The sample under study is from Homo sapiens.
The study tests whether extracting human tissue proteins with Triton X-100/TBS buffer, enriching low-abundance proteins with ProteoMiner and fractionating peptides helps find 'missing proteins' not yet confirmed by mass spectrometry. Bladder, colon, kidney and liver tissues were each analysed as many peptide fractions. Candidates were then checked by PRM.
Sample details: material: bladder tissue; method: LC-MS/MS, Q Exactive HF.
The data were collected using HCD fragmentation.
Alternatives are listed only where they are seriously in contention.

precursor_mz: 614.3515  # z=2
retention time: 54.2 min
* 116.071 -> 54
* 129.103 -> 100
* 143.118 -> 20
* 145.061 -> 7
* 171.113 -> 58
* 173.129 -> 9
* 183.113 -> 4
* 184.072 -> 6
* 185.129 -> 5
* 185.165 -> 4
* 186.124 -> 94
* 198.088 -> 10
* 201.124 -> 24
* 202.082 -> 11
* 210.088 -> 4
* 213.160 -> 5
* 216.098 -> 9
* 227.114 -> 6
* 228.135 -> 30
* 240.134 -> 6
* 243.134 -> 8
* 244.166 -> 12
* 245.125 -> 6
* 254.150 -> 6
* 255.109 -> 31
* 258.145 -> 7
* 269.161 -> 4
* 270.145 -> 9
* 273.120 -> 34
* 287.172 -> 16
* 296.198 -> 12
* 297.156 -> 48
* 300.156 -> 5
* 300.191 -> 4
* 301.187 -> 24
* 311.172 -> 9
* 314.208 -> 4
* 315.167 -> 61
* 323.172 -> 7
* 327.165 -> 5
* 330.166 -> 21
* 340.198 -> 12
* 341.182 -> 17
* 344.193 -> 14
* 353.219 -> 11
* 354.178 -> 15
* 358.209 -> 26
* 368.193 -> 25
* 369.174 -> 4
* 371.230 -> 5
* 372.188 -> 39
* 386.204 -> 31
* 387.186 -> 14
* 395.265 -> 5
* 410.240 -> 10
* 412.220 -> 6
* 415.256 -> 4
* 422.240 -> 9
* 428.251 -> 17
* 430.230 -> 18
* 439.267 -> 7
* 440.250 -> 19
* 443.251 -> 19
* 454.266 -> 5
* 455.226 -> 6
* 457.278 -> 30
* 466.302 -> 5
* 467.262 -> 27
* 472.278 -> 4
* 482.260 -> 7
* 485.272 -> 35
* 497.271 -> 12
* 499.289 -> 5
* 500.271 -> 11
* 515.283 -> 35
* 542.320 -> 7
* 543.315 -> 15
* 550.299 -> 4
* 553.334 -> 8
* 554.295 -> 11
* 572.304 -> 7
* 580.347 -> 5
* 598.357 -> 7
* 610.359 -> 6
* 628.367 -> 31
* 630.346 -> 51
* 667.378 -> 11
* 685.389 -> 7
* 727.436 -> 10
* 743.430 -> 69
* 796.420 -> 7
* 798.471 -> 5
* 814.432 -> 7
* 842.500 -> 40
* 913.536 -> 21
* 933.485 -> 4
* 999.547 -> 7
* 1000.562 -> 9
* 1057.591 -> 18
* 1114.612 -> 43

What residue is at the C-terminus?
P, proline.

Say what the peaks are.
y1 at 116.071, y2 at 244.166, y3 at 301.187, y4 at 430.230, y5 at 543.315, y6 at 630.346, y7 at 743.430, y8 at 842.500, y9 at 913.536, y10 at 1000.562, y11 at 1057.591, y12 at 1114.612, b2 at 171.113, b3 at 228.135, b4 at 315.167, b5 at 386.204, b6 at 485.272, b7 at 598.357, b8 at 685.389, b9 at 798.471, y4-H2O at 412.220, b4-H2O at 297.156, b5-H2O at 368.193, b6-H2O at 467.262, b7-H2O at 580.347, b8-H2O at 667.378, a2 at 143.118, a4 at 287.172, a5 at 358.209, a6 at 457.278, int(GS) at 145.061, int(IS-CO) at 173.129, int(IS-H2O) at 183.113, int(GGS-H2O) at 184.072, int(VI-CO) at 185.165, int(GK) at 186.124, int(GSA-H2O) at 198.088, int(IS) at 201.124, int(GGS) at 202.082, int(VI) at 213.160, int(GSA) at 216.098, int(SAV-H2O) at 240.134, int(LE) at 243.134, int(SAV) at 258.145, int(GGSA) at 273.120, int(ISL-H2O) at 296.198, int(LEG) at 300.156, int(VIS) at 300.191, int(ISL) at 314.208, int(SLE) at 330.166, int(SAVI) at 371.230, int(SLEG) at 387.186, int(LEGK) at 428.251, int(ISLE) at 443.251

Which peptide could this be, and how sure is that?
LGGSAVISLEGKP
ID confidence: 0.99

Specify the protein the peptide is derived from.
Cofilin-1 (CFL1, P23528), residues 153 to 165.

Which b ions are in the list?
b2, b3, b4, b5, b6, b7, b8 and b9.